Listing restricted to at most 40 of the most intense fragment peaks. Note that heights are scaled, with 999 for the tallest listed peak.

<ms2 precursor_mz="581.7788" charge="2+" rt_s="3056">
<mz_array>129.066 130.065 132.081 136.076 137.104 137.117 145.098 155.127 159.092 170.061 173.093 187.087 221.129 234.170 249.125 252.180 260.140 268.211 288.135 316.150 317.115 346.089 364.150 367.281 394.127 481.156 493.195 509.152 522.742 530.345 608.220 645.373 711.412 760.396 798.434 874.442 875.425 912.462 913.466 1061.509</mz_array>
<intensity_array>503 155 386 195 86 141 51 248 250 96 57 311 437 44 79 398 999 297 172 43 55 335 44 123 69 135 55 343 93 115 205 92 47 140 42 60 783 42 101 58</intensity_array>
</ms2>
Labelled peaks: y1 +K(+8) (155.127), y2 +L (268.211), y3 +V (367.281), y4 +Y (530.345), y5 +D (645.373), y6 +D (760.396), y7 +D (875.425), y8 +W (1061.509), b2 +TW (288.135), y1-H2O (137.117), y8-NH3^2 (522.742), a2 (260.140), int(DDD) (346.089), int(DDY) (394.127), int(DDYV) (493.195), int(DDDY) (509.152), imm Y (136.076), imm W (159.092)
Rank 1: TWDDDYVLK(+8)
How sure: 99%
Alternative assignments: nothing close
Calculated mass: 1161.5434 Da
Backbone bonds with an ion: 8 of 8
Protein match: E3 ubiquitin-protein ligase HECTD1 (HECTD1, Q9ULT8)
Residues: 1760-1768
Organism: Homo sapiens
Measured neutral mass: 1161.543 Da

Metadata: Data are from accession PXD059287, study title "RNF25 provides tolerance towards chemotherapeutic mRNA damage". The sample was taken from Homo sapiens. The sample: strain: HAP1; material: cells; dose: 5 µM; time: 4 hours; extract: diGly (ubiquitin remnant) peptide enrichment. Enzymatic digestion was performed using trypsin. Instrument and fragmentation method: Q Exactive Plus, HCD.